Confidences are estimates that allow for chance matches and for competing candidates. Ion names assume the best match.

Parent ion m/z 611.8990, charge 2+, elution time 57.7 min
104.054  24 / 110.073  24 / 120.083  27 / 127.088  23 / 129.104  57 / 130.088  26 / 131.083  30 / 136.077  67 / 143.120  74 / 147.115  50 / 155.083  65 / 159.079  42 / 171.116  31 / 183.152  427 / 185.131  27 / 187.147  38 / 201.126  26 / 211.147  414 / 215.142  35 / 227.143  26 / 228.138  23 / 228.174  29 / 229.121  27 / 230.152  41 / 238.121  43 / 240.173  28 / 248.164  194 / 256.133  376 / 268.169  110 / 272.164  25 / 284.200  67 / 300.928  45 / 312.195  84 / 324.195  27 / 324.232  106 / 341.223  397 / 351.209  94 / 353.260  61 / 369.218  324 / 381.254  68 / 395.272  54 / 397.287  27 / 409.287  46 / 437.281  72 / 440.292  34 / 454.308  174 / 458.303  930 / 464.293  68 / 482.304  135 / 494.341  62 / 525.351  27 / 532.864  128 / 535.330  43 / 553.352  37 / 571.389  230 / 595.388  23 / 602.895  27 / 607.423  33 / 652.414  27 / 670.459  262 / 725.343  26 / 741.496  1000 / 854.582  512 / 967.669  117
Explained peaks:
ion	m/z
y_1	147.115
y_2	248.164
y_4	458.303
y_5	571.389
y_6	670.459
y_7	741.496
y_8	854.582
y_9	967.669
y_10^2+	532.864
b_2	159.079
b_3	256.133
b_4	369.218
b_5	482.304
b_7	652.414
y_1-18	129.104
y_1-17	130.088
y_2-18	230.152
y_4-18	440.292
b_3-18	238.121
b_4-18	351.209
b_5-18	464.293
b_6-18	535.330
a_2	131.083
a_3	228.138
a_4	341.223
a_5	454.308
p-18^2+	602.895
internal-GP-28	127.088
internal-AV-28	143.120
internal-GP	155.083
internal-AV	171.116
internal-PL-28	183.152
internal-IA	185.131
internal-IT-28	187.147
internal-PL	211.147
internal-IT	215.142
internal-GPL	268.169
internal-IAV	284.200
internal-PIT	312.195
internal-PLI	324.232
internal-GPLI	381.254
internal-PLIA	395.272
internal-LIAV	397.287
internal-PLIAV	494.341
internal-PLIAVL	607.423
Assignment: TGPLIAVLPITK
P(correct): 99%
Mass error: +11.3 ppm; Matched intensity: 91%; Backbone bonds with an ion: 9 of 11; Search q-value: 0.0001; Protein match: Cys-tRNA(Pro)/Cys-tRNA(Cys) deacylase (C122C_1578, A0A9Q3SVC5); Position in protein: 62-73; Order taken from the database: T1-G2, P9-I10

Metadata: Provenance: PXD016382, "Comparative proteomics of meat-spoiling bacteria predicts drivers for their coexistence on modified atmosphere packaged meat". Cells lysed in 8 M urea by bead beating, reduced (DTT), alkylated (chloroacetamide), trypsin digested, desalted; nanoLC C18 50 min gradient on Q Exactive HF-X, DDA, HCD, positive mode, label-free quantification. Experimental condition: material: bacterial cells; medium: meat simulation medium; time: exponential growth phase. Proteins were proteolysed with trypsin. Mass spectrometer: Q Exactive HF-X. Fragmentation method: HCD.